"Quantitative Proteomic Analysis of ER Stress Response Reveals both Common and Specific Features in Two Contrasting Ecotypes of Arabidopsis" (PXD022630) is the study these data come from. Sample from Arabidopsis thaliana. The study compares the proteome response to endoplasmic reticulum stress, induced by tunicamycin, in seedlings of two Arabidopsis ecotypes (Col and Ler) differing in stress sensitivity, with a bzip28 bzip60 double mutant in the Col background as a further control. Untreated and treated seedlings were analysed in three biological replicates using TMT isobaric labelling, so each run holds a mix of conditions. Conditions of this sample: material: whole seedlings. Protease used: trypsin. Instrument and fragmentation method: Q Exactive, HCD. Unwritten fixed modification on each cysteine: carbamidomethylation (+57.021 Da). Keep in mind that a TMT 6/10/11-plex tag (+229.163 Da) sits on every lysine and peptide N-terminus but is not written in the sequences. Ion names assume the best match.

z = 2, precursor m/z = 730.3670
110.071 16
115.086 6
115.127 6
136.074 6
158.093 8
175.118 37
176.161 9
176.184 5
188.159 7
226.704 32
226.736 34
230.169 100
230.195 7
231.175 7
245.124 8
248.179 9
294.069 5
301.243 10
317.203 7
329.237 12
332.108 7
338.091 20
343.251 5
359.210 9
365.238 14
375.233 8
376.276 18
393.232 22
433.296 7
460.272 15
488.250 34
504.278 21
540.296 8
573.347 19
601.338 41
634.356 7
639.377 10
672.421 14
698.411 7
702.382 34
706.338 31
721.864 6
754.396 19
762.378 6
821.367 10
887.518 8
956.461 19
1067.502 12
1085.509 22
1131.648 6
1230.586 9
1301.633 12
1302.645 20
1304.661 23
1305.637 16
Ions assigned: 136.074 is imm(Y) | 158.093 is y(1)-NH3 | 175.118 is y(1) | 230.169 is intact tag | 231.175 is intact tag iso1 | 245.124 is y(2)-NH3 | 332.108 is int. SDE | 365.238 is a(1) | 375.233 is y(3) | 393.232 is b(1) | 504.278 is y(4) | 540.296 is b(2) | 639.377 is b(3) | 706.338 is y(6) | 721.864 is p-NH3++ | 754.396 is b(4) | 821.367 is y(7) | 956.461 is b(6) | 1067.502 is y(9) | 1085.509 is b(7)
Suggested sequence: YFVDSDEISR
Confidence: fairly high
Modifications: only the fixed ones; Calculated monoisotopic mass: 1458.7194 Da; Mass error: +0.1 ppm; Explained intensity: 43%; Backbone bonds with an ion: 7 of 9; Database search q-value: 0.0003